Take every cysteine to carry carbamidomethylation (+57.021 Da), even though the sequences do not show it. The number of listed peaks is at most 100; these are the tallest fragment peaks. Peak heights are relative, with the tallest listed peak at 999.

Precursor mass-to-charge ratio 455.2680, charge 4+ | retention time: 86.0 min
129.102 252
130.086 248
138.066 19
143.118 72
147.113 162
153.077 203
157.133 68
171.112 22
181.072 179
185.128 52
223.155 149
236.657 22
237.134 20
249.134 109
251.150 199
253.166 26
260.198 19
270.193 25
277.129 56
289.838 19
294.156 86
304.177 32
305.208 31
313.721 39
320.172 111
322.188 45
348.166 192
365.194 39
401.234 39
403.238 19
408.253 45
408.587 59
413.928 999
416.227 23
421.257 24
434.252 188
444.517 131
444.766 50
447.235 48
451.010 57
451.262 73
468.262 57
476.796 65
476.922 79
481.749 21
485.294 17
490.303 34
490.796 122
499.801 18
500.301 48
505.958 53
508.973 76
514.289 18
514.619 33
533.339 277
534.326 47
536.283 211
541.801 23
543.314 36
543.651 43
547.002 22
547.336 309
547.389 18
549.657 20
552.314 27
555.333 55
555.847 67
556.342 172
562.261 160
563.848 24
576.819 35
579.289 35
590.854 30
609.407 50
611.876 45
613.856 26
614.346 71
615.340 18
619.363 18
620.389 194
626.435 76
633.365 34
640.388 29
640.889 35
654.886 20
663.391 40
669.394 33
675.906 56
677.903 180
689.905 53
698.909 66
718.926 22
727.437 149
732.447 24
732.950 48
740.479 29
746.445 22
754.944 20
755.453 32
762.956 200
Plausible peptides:
1) [+43.0058]-HLAVDIRMVNPRLLK	0.85
PTMs: carbamylation on the N-terminus | Calculated monoisotopic mass: 1817.0458 Da | Precursor mass error: -1.6 ppm | Organism: Trichoplusia ni
Ion assignments: y(1) = 147.113; y(2) = 260.198; y(5) = 626.435; y(5)²⁺ = 313.721; y(6) = 740.479; y(9)²⁺ = 563.848; y(10)²⁺ = 620.389; y(10)³⁺ = 413.928; y(11)²⁺ = 677.903; y(12)²⁺ = 727.437; y(12)³⁺ = 485.294; y(13)²⁺ = 762.956; y(13)³⁺ = 508.973; b(1) = 181.072; b(2) = 294.156; b(3) = 365.194; b(5) = 579.289; y(1)-H2O = 129.102; y(1)-NH3 = 130.086; y(5)-NH3 = 609.407; y(5)-NH3²⁺ = 305.208; y(9)-NH3²⁺ = 555.333; y(10)-NH3²⁺ = 611.876; y(11)-NH3²⁺ = 669.394; y(12)-NH3²⁺ = 718.926; b(7)-NH3²⁺ = 416.227; b(8)-NH3²⁺ = 481.749; a(1) = 153.077; precursor-NH3⁴⁺ = 451.010; int. AV-CO = 143.118; int. LA-CO = 157.133; int. AV = 171.112; int. LA = 185.128; int. IR = 270.193; int. IRM = 401.234; int. IRMV = 500.301; precursor-NH3⁴⁺ iso1 = 451.262

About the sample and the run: Organism: Trichoplusia ni. Conditions of this sample: strain: High Five cells; material: purified recombinant human UBR4/KCMF1/CALM1 complex with copurified insect proteins; extract: HisTrap affinity and size-exclusion purification. Protein cleavage by trypsin. Acquisition: HCD on Orbitrap Exploris 480.